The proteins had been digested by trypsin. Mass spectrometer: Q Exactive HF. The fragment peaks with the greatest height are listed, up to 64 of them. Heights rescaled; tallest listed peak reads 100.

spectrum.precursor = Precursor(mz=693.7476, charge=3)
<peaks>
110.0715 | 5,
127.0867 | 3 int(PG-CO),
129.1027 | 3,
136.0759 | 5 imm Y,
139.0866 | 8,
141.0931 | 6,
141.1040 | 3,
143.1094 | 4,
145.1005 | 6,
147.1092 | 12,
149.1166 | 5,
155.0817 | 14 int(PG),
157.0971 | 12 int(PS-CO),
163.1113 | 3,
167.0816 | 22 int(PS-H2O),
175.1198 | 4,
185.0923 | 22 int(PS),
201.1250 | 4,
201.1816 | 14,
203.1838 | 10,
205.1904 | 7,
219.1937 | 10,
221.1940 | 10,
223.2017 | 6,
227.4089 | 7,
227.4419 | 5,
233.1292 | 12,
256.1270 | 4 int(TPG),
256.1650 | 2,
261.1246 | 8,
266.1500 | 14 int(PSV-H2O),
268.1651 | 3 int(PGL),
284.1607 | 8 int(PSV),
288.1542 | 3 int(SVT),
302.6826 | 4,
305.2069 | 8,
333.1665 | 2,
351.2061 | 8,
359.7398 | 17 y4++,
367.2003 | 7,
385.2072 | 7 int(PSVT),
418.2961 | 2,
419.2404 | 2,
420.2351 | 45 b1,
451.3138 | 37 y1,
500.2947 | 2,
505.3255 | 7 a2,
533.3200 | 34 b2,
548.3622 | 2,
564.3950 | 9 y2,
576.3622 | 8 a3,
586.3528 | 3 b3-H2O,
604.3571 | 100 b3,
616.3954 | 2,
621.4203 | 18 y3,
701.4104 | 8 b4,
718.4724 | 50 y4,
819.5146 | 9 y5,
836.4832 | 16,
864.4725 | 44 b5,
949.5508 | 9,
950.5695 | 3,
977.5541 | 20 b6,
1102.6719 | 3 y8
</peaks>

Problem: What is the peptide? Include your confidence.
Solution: (+304.21)-DLAPYLPSVTPGLK(+304.21)
ID confidence: secure, 99%
Could also be: n/a

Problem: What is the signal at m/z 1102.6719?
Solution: m/z 1102.6719 represents y8, namely the last 8 residues (PSVTPGLK), charge 1+.